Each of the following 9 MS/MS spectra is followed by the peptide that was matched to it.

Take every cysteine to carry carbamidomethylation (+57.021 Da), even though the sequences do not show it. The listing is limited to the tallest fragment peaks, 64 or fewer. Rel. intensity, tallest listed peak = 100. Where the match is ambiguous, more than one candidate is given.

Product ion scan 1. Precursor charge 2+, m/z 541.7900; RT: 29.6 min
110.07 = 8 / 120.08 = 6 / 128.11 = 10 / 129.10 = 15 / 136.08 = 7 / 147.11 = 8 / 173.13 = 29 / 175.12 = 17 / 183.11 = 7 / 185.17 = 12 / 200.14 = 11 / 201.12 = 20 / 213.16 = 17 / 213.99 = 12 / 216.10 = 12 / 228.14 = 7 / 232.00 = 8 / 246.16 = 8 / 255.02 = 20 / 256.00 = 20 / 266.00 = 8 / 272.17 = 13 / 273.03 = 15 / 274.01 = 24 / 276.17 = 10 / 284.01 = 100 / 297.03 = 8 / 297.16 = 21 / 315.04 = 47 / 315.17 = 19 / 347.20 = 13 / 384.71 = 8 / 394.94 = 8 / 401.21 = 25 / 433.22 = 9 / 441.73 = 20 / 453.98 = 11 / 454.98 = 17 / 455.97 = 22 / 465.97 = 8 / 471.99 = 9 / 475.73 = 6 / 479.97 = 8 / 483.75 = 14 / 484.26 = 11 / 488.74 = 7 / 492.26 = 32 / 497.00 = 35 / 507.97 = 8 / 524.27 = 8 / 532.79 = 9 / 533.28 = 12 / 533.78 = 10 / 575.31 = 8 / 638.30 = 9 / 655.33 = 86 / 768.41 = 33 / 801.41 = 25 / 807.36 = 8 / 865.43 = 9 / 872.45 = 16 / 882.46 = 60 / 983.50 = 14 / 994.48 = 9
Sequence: VTNLNGHTAR
Estimated confidence: high
Error: +2.4 ppm
Explained peaks: 110.07 is imm H; 173.13 is a2; 175.12 is y1; 183.11 is b2-H2O; 200.14 is internal NL-CO; 201.12 is b2; 216.10 is internal TN; 228.14 is internal NL; 246.16 is y2; 297.16 is b3-H2O; 315.17 is b3; 347.20 is y3; 384.71 is y7(2+); 433.22 is y8-NH3(2+); 441.73 is y8(2+); 483.75 is y9-NH3(2+); 484.26 is y4; 492.26 is y9(2+); 532.79 is prec-H2O(2+); 638.30 is y6-NH3; 655.33 is y6; 768.41 is y7; 865.43 is y8-NH3; 882.46 is y8; 983.50 is y9

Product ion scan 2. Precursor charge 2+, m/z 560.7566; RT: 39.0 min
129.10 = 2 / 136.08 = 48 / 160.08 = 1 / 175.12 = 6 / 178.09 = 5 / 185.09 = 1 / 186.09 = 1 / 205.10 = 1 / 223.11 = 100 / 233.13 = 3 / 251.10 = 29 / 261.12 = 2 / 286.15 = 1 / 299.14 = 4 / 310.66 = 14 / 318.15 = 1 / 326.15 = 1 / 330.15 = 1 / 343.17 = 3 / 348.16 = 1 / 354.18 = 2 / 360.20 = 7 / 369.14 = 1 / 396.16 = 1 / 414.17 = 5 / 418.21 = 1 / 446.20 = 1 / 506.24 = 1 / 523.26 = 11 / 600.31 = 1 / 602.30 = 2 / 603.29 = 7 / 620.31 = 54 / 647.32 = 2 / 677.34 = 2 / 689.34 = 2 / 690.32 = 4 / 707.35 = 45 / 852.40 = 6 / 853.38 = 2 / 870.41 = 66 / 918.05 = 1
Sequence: SYYSPYGQR
Estimated confidence: high
Error: +0.1 ppm
Explained peaks: 136.08 is imm Y; 175.12 is y1; 185.09 is internal SP; 186.09 is internal GQ; 223.11 is a2; 233.13 is internal PY-CO; 251.10 is b2; 261.12 is internal PY; 286.15 is y2-NH3; 310.66 is y5(2+); 318.15 is internal PYG; 330.15 is internal YSP-H2O; 343.17 is y3-NH3; 348.16 is internal YSP; 354.18 is y6(2+); 360.20 is y3; 396.16 is b3-H2O; 414.17 is b3; 446.20 is internal PYGQ; 506.24 is y4-NH3; 523.26 is y4; 603.29 is y5-NH3; 620.31 is y5; 689.34 is y6-H2O; 690.32 is y6-NH3; 707.35 is y6; 852.40 is y7-H2O; 853.38 is y7-NH3; 870.41 is y7

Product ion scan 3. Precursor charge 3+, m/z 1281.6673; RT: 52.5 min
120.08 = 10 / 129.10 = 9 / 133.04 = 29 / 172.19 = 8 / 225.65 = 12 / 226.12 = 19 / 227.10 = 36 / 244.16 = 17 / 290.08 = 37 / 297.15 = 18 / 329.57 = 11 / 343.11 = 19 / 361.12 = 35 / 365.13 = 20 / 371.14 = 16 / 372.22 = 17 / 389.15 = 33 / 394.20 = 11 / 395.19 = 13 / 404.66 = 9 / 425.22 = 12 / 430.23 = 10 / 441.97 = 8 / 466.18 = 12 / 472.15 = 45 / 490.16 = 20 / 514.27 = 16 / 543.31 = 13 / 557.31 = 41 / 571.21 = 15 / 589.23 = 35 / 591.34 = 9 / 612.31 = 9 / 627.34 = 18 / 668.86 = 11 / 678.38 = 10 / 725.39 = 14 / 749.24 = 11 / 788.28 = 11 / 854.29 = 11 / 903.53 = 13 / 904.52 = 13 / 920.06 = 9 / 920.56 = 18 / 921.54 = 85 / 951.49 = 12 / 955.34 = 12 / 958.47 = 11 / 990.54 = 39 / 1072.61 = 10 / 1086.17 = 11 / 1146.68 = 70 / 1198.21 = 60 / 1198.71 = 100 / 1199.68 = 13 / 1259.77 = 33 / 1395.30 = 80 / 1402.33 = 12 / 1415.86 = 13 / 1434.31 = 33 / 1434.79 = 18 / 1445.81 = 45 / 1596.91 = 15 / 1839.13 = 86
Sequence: EACEVCGFTPEPAPGAAFLPVLNGVLPKPPAILGEPK
Estimated confidence: fairly high
Error: +0.4 ppm
Explained peaks: 120.08 is imm F; 129.10 is y1-H2O; 133.04 is imm C(cam); 226.12 is internal APG; 227.10 is internal PE; 244.16 is y2; 290.08 is internal CE; 297.15 is internal APGA; 343.11 is b3-H2O; 361.12 is b3; 365.13 is internal CGF; 371.14 is internal CEV-H2O; 389.15 is internal CEV; 395.19 is internal PEPA; 430.23 is y4; 472.15 is b4-H2O; 490.16 is b4; 543.31 is y5; 557.31 is internal PGAAFL; 571.21 is b5-H2O; 589.23 is b5; 788.28 is b7-H2O; 903.53 is y9-H2O; 904.52 is y9-NH3; 920.06 is y18(2+); 920.56 is y18(2+) isotope; 921.54 is y9; 1146.68 is y11; 1198.21 is y24(2+); 1198.71 is y24(2+) isotope; 1259.77 is y12; 1395.30 is y28(2+); 1415.86 is y14; 1445.81 is y29(2+); 1839.13 is y18

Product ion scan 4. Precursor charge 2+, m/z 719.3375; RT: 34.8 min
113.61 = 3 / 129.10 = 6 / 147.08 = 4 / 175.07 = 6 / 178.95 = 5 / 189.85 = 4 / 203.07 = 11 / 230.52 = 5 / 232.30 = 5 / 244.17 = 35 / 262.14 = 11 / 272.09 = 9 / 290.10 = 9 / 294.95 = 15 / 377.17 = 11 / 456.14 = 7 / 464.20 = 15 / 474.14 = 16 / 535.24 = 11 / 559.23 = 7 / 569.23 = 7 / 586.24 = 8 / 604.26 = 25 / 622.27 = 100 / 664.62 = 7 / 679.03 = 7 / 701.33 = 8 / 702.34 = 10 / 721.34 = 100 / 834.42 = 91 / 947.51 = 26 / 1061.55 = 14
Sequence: SSDSNLLVSASDDK
Estimated confidence: high
Error: -1.8 ppm
Explained peaks: 129.10 is y1-H2O; 147.08 is a2; 175.07 is b2; 203.07 is internal SD; 262.14 is y2; 272.09 is b3-H2O; 290.10 is b3; 377.17 is y3; 464.20 is y4; 474.14 is b5-NH3; 535.24 is y5; 586.24 is b6-H2O; 604.26 is b6; 622.27 is y6; 721.34 is y7; 834.42 is y8; 947.51 is y9; 1061.55 is y10

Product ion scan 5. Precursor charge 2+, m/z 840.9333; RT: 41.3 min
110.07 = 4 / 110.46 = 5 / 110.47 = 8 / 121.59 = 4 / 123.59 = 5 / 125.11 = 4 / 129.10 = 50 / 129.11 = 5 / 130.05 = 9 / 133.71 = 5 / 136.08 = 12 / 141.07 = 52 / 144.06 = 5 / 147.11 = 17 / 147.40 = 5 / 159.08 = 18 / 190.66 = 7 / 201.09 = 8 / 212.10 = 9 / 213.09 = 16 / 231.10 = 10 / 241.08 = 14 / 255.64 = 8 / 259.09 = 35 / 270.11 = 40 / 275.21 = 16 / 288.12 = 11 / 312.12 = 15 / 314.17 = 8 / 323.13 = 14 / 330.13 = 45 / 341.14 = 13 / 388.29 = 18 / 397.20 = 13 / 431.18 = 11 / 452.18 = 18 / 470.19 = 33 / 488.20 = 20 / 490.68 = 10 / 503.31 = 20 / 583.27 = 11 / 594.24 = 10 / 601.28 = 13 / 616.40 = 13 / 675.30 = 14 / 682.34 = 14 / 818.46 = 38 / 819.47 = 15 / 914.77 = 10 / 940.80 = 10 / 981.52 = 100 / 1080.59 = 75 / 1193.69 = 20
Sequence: GTEEAIVYSDIDLKK
Estimated confidence: high
Error: -5.8 ppm
Explained peaks: 129.10 is y1-H2O; 136.08 is imm Y; 141.07 is b2-H2O; 147.11 is y1; 159.08 is b2; 201.09 is internal EA; 213.09 is internal TE-H2O; 231.10 is internal TE; 241.08 is internal EE-H2O; 259.09 is internal EE; 270.11 is b3-H2O; 275.21 is y2; 288.12 is b3; 312.12 is internal EEA-H2O; 314.17 is internal EAI; 330.13 is internal EEA; 388.29 is y3; 431.18 is internal TEEA; 470.19 is b5-H2O; 488.20 is b5; 503.31 is y4; 583.27 is b6-H2O; 601.28 is b6; 616.40 is y5; 682.34 is b7-H2O; 818.46 is y7; 981.52 is y8; 1080.59 is y9

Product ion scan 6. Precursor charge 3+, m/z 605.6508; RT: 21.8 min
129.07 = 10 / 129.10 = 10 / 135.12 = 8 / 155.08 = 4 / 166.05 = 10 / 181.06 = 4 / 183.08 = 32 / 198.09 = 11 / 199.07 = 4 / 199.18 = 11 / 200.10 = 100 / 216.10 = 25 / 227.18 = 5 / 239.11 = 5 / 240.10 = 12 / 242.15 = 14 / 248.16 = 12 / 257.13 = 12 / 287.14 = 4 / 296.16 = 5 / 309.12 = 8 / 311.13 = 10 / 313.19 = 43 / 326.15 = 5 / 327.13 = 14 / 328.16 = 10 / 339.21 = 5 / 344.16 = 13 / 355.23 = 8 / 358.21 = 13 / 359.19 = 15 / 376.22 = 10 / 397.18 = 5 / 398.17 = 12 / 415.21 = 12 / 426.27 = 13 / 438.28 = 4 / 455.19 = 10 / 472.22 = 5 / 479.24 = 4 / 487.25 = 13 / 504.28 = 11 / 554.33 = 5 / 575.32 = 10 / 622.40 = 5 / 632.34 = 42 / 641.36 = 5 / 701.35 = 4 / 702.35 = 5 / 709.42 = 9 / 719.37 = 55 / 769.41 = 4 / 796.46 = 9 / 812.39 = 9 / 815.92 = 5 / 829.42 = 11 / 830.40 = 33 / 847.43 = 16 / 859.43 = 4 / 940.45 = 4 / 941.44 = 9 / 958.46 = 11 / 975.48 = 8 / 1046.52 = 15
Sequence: AQLLQSQAQQSGAQQTK
Estimated confidence: high
Error: +1.3 ppm
Explained peaks: 129.07 is internal GA; 129.10 is y1-H2O; 183.08 is b2-NH3; 198.09 is internal QS-H2O; 199.18 is internal LL-CO; 200.10 is b2; 216.10 is internal QS; 227.18 is internal LL; 242.15 is internal QL; 248.16 is y2; 257.13 is internal QQ; 287.14 is internal SQA; 296.16 is b3-NH3; 313.19 is b3; 326.15 is internal QSQ-H2O; 328.16 is internal QAQ; 344.16 is internal QSQ; 355.23 is internal QLL; 358.21 is y3-H2O; 359.19 is y3-NH3; 376.22 is y3; 415.21 is y8-H2O(2+); 426.27 is b4; 479.24 is y9-H2O(2+); 487.25 is y4-NH3; 504.28 is y4; 554.33 is b5; 575.32 is y5; 632.34 is y6; 641.36 is b6; 701.35 is y7-H2O; 702.35 is y7-NH3; 719.37 is y7; 769.41 is b7; 829.42 is y8-H2O; 830.40 is y8-NH3; 847.43 is y8; 958.46 is y9-NH3; 975.48 is y9; 1046.52 is y10

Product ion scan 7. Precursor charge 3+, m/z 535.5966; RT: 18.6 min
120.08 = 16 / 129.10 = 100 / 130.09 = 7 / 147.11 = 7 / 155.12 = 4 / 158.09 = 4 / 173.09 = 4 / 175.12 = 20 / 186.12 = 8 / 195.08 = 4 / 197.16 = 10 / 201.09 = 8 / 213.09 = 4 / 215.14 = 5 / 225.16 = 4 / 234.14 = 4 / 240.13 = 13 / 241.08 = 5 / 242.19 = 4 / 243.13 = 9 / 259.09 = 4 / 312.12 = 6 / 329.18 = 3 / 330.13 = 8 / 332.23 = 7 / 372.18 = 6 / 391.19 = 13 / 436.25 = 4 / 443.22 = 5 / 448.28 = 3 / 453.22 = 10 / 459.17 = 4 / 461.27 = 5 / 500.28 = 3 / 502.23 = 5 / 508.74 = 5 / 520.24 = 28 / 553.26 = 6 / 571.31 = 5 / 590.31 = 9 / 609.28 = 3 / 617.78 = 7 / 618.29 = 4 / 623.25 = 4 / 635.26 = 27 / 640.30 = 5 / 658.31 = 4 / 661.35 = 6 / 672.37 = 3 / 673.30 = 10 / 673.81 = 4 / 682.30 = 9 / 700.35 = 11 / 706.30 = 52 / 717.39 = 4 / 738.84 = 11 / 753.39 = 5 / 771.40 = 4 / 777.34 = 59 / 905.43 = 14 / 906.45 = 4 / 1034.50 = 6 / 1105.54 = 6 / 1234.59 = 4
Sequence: KLEEAEKAADESER
Estimated confidence: high
Error: -0.6 ppm
Explained peaks: 158.09 is y1-NH3; 173.09 is internal EA-CO; 175.12 is y1; 201.09 is internal EA; 215.14 is internal LE-CO; 225.16 is b2-NH3; 241.08 is internal EE-H2O; 242.19 is b2; 243.13 is internal LE; 259.09 is internal EE; 312.12 is internal EEA-H2O; 329.18 is internal AEK; 330.13 is internal EEA; 372.18 is internal LEE; 391.19 is y3; 443.22 is internal LEEA; 453.22 is y8(2+); 459.17 is internal EEAE; 500.28 is b4; 502.23 is y4-H2O; 508.74 is y9-H2O(2+); 520.24 is y4; 553.26 is y10(2+); 571.31 is b5; 617.78 is y11(2+); 635.26 is y5; 673.30 is y12-H2O(2+); 682.30 is y12(2+); 700.35 is b6; 706.30 is y6; 738.84 is y13(2+); 777.34 is y7; 905.43 is y8

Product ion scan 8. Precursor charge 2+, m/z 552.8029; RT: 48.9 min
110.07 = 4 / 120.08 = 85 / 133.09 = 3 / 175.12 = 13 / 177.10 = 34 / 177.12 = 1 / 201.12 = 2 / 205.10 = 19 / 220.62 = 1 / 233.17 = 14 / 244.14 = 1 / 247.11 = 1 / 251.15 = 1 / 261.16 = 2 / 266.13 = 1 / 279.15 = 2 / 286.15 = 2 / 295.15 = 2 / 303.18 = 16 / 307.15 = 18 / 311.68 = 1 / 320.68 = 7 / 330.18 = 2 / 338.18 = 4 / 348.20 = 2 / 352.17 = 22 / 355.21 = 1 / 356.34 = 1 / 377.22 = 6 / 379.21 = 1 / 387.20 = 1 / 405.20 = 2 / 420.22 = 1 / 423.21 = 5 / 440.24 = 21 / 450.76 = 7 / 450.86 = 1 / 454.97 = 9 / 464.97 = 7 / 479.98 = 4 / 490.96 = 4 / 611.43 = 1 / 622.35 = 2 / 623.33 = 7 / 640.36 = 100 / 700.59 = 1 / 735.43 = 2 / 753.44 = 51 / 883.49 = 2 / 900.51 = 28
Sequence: GFFLSLHQR
Estimated confidence: high
Error: +3.3 ppm
Explained peaks: 110.07 is imm H; 120.08 is imm F; 175.12 is y1; 177.10 is a2; 201.12 is internal LS; 205.10 is b2; 233.17 is internal FL-CO; 251.15 is internal LH; 261.16 is internal FL; 266.13 is internal HQ; 286.15 is y2-NH3; 295.15 is internal FF; 303.18 is y2; 311.68 is y5-H2O(2+); 320.68 is y5(2+); 330.18 is internal FLS-H2O; 338.18 is internal SLH; 348.20 is internal FLS; 352.17 is b3; 377.22 is y6(2+); 379.21 is internal LHQ; 423.21 is y3-NH3; 440.24 is y3; 450.76 is y7(2+); 622.35 is y5-H2O; 623.33 is y5-NH3; 640.36 is y5; 735.43 is y6-H2O; 753.44 is y6; 883.49 is y7-NH3; 900.51 is y7

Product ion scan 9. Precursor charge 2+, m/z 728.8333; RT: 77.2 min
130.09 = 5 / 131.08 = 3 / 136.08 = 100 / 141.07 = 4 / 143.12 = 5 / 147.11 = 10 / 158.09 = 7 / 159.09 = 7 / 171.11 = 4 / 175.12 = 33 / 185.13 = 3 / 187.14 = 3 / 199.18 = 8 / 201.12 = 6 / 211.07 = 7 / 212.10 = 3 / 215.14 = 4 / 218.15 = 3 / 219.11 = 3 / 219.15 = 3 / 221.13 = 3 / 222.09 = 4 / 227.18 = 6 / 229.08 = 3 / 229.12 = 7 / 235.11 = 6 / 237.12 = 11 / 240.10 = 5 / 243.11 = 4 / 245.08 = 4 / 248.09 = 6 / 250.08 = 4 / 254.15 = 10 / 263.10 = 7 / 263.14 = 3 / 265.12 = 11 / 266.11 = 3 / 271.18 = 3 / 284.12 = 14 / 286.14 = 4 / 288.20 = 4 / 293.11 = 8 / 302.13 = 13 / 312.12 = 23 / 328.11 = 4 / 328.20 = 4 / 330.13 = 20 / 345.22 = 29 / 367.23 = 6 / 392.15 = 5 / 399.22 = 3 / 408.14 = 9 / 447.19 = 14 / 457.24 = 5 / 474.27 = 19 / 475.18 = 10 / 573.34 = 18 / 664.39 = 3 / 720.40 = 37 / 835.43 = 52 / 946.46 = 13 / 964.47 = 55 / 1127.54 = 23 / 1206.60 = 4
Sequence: [Carbamyl]-QGTYEDFVEGLR
Estimated confidence: fairly high
Error: -7.5 ppm
Explained peaks: 136.08 is imm Y; 143.12 is internal GL-CO; 158.09 is y1-NH3; 171.11 is internal GL; 175.12 is y1; 201.12 is internal VE-CO; 229.12 is internal VE; 235.11 is internal DF-CO; 237.12 is internal TY-CO; 245.08 is internal ED; 263.10 is internal DF; 265.12 is internal TY; 271.18 is y2-NH3; 286.14 is internal VEG; 288.20 is y2; 293.11 is internal YE; 328.20 is y3-NH3; 345.22 is y3; 392.15 is internal EDF; 399.22 is internal VEGL; 408.14 is internal YED; 457.24 is y4-NH3; 474.27 is y4; 573.34 is y5; 720.40 is y6; 835.43 is y7; 946.46 is y8-H2O; 964.47 is y8; 1127.54 is y9

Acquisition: Taxon: Homo sapiens. Peptide fragmentation: HCD.